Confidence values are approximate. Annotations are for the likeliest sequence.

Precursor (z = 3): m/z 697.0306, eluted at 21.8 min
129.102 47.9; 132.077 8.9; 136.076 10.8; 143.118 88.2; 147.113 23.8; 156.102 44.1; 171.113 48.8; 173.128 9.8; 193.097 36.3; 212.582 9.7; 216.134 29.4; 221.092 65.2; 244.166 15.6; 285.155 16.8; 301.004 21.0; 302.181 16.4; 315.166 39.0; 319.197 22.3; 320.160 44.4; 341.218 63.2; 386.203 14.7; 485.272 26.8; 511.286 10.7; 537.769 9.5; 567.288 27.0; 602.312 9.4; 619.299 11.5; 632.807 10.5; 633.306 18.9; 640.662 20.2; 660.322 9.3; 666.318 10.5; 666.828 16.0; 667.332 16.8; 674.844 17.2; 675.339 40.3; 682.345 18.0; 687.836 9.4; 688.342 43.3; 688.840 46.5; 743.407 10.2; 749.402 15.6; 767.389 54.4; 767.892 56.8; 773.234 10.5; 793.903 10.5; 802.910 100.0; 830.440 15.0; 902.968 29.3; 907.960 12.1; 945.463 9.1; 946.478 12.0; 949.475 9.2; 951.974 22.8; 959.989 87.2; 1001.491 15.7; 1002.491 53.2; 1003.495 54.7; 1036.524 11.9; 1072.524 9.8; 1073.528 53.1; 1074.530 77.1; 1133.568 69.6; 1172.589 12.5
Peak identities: 147.113 is y1; 319.197 is y3; 749.402 is y7; 949.475 is y9; 1036.524 is y10; 1133.568 is y11; 567.288 is y11++; 767.389 is y15++; 802.910 is y16++; 902.968 is y17++; 602.312 is y17+++; 959.989 is y18++; 171.113 is b2; 285.155 is b3; 485.272 is b4; 129.102 is y1-H2O; 793.903 is y16-H2O++; 143.118 is a2; 386.203 is internal-NK[Lactyl]A; 767.892 is y15++ isotope
Best match: AVNK[Lactyl]AGQSKPSEASETITAK - very likely, 90%
Mods: lactylation on K4; Precursor error: +0.0 ppm; Share of listed intensity explained: 41%; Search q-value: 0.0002; Protein: Twitchin isoform X2 (LOC113201767, A0A9C6X3R7); Position in protein: 4146-4165; Observed mass: 2088.070 Da; Order taken from the database: A1-V2, G6-K9, E12-A13, S14-I17, T18-A19

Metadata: Organism of origin: Frankliniella sp. BIOUG14947-G11. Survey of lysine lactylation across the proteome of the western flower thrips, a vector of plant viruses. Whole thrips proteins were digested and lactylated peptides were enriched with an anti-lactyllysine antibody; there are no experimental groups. Cleaved with trypsin. Setup: Q Exactive HF, HCD.